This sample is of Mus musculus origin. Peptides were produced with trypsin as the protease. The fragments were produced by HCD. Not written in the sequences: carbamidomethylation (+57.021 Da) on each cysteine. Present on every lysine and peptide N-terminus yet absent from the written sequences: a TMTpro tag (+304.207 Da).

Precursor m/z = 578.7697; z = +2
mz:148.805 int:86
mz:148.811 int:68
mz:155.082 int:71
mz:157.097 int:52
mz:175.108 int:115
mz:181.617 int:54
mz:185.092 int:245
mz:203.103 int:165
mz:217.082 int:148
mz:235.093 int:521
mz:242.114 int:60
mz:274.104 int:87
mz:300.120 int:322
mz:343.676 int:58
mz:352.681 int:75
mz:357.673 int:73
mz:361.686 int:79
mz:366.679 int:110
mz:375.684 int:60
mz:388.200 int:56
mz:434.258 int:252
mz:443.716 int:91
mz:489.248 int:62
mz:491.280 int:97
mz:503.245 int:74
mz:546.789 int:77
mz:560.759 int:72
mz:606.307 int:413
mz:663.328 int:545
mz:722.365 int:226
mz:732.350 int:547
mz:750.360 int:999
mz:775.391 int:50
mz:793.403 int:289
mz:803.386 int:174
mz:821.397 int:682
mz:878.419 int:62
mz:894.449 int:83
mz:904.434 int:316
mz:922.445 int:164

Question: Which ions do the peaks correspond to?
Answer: {"internal TT-CO": 175.108, "internal TT-H2O": 185.092, "internal TT": 203.103, "y2-H2O+": 217.082, "y2+": 235.093, "b1+": 434.258, "b2+": 491.280, "b3+": 606.307, "b4+": 663.328, "a5+": 722.365, "b5-H2O+": 732.350, "b5+": 750.360, "a6+": 793.403, "b6-H2O+": 803.386, "b6+": 821.397, "a7+": 894.449, "b7-H2O+": 904.434, "b7+": 922.445}

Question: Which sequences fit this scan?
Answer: EGDGSATTD
Posterior probability: 99%

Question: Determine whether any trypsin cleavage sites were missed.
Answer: No missed sites.